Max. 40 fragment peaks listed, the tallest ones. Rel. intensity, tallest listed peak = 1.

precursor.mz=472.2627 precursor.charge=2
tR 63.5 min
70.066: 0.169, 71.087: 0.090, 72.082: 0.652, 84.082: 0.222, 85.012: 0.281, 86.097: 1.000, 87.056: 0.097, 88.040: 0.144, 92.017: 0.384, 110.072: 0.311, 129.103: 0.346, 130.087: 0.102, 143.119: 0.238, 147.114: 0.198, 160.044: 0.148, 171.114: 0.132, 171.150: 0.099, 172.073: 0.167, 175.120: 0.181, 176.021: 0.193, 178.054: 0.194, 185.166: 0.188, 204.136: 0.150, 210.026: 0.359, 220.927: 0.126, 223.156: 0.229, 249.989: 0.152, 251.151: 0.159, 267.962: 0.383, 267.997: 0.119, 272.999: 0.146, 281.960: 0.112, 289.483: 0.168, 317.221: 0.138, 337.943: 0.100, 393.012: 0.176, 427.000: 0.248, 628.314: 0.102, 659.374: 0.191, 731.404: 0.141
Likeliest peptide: NGLLDNGLK (prob. 98%)
Molecular formula: C40H70N12O14
Monoisotopic mass: 942.5134 Da
Precursor mass error: -2.8 ppm
Backbone bonds with an ion: 4 of 8
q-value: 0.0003
Observed mass: 942.511 Da
Labelled peaks:
86.097: immonium L/I
129.103: y1-H2O
84.082: immonium K-NH3
147.114: y1
659.374: y6
172.073: b2
88.040: immonium D
317.221: y3
130.087: y1-NH3
87.056: a1

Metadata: The digesting enzyme was trypsin. The instrument used was Q Exactive.